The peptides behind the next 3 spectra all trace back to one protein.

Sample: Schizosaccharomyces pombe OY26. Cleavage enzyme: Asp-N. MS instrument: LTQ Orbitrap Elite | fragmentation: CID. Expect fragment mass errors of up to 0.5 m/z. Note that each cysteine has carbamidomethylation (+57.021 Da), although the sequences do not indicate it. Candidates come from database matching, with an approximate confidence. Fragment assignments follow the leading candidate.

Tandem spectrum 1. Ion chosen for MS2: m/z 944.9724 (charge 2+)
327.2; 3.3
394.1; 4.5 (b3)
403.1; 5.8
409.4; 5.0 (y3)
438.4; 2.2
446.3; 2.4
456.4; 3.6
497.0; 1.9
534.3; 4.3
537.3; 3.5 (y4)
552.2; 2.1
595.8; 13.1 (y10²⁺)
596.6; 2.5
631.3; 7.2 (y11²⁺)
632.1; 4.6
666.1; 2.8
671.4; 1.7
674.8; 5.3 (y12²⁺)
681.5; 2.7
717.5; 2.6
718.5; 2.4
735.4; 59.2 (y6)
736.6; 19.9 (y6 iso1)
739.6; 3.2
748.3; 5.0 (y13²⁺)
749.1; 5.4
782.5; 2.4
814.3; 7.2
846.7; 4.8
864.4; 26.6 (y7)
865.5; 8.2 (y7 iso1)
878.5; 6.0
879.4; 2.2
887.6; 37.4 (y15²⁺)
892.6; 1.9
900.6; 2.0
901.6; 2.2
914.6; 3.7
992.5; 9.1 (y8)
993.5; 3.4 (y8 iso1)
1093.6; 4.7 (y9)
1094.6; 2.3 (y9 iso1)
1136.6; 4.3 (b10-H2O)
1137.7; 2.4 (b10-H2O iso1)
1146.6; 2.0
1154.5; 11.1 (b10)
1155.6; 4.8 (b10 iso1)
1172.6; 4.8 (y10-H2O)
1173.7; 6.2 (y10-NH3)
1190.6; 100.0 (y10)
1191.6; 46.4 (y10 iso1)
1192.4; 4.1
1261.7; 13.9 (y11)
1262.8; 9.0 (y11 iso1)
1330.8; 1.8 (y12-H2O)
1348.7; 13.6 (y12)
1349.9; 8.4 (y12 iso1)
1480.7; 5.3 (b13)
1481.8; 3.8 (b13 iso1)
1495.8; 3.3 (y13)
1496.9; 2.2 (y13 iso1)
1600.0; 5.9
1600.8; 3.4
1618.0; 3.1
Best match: DFMFSAPTKEPTKHPR (99%)

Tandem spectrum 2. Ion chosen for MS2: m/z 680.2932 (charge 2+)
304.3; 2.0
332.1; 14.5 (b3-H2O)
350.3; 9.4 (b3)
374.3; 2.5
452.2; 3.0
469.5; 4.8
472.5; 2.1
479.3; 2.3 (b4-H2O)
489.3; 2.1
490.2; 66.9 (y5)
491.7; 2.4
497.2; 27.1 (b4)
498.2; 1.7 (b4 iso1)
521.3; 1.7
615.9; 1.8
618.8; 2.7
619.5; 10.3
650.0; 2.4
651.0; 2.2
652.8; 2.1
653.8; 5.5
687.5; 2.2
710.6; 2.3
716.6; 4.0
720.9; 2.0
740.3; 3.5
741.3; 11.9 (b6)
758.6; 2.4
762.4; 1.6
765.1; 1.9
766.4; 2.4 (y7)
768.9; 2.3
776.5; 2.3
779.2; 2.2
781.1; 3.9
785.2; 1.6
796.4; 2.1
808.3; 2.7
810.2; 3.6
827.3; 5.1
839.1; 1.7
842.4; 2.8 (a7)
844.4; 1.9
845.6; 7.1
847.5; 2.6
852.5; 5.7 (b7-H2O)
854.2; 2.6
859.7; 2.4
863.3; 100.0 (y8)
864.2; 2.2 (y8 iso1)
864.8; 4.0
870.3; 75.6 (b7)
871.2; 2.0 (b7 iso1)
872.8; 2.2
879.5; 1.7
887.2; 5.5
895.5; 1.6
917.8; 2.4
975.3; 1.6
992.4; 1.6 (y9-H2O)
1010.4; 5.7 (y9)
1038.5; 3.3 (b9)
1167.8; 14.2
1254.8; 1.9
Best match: DSFFPFEPAESS (99%)

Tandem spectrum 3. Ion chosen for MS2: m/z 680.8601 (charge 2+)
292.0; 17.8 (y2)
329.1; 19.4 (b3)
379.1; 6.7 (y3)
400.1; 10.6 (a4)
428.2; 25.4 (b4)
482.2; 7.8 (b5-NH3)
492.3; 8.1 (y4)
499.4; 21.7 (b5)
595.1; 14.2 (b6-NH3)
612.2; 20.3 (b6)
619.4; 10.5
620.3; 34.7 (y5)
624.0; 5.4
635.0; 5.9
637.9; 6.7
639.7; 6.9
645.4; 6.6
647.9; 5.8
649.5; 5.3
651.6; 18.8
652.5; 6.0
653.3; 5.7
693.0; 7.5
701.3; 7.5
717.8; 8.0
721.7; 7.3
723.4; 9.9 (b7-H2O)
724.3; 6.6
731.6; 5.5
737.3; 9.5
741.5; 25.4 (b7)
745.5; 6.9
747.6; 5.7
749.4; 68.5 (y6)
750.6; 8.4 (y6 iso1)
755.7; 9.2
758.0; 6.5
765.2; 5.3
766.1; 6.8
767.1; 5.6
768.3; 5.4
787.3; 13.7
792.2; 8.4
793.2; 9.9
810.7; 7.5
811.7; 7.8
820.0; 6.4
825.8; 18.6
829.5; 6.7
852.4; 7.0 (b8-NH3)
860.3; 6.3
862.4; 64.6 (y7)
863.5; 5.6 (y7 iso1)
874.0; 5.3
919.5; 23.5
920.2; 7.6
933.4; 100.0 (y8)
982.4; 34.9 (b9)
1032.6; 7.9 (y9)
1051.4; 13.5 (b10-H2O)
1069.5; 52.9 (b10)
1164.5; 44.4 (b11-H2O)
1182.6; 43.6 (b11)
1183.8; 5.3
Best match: DVNVALEKLSIC (99%)

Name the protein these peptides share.
Dihydrofolate reductase (dfr1, P36591).

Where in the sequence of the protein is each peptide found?
DFMFSAPTKEPTKHPR (217-232), DSFFPFEPAESS (394-405), DVNVALEKLSIC (450-461).

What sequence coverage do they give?
Covered residues: 40/461 (9%).